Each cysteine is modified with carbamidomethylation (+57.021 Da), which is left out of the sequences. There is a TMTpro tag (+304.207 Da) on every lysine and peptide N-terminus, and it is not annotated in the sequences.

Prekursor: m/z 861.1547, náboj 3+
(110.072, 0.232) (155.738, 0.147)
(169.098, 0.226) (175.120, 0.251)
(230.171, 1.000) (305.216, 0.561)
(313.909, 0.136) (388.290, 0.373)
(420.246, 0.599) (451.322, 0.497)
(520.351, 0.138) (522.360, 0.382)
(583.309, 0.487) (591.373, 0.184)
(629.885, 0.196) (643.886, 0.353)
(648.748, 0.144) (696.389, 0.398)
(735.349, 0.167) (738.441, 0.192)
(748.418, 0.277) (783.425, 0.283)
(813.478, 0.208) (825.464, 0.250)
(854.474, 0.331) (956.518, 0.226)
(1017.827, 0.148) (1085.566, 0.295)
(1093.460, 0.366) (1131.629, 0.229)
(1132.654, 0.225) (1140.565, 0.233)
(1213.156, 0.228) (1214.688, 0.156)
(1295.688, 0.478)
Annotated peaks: y1 +K 451.322; y2 +A 522.360; y4 +SE 738.441; y5 +S 825.464; y6 +M 956.518; y7 +E 1085.566; y9 +PL 1295.688; b1 +D 420.246; b2 +Y 583.309; b3 +I 696.389; b4 +S 783.425; b5 +A 854.474; b6^2 +K 643.886; b9^2 +PLE 813.478; tag ion 305.216
Ranked matches:
  DYISAKPLEMSSEAK - near certain
Mods: only the fixed ones; Precursor error: +5.1 ppm; Bonds covered: 12 of 14; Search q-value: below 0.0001; Source protein: StAR-related lipid transfer protein 7, mitochondrial (Stard7, Q8R1R3); Protein positions: 337-351; Taxon: Mus musculus

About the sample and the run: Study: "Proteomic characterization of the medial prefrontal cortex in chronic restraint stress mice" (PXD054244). Organism: Mus musculus. Sample conditions: material: medial prefrontal cortex. The digestion used trypsin. For these measurements the instrument was Orbitrap Fusion Lumos.